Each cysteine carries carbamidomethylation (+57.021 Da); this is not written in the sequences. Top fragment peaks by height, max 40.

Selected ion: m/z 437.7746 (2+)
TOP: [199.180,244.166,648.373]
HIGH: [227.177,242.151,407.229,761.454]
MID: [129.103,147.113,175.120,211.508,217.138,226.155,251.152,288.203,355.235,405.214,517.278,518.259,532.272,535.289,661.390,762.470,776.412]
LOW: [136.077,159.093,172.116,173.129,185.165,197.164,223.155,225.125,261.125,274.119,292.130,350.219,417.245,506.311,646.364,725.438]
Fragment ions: {"147.113": "y1 +K", "244.166": "y2 +P", "407.229": "y3 +Y", "535.289": "y4 +Q", "648.373": "y5 +I", "761.454": "y6 +L", "227.177": "b2 +LL", "129.103": "y1-H2O", "226.155": "y2-H2O", "517.278": "y4-H2O", "518.259": "y4-NH3", "199.180": "a2", "242.151": "int. IQ", "261.125": "int. YP", "292.130": "int. QY", "355.235": "int. LIQ", "405.214": "int. IQY", "136.077": "imm Y"}
Peptide call: LLIQYPK - firm, 99%
Modified residues: none | Chemical formula: C43H71N9O10 | Explained intensity: 83% | Cleavages seen: 6 of 6 | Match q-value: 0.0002 | Protein match: Protein translocase subunit SecY (secY, Q57CS8) | Position in protein: 245-251 | Neutral mass: 873.535 Da | Order not fixed by the main ion series: none

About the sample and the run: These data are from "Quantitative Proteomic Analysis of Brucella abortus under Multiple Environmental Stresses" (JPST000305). The sample was sourced from Brucella abortus. Digestion of the proteins employed trypsin. Instrument: Q Exactive.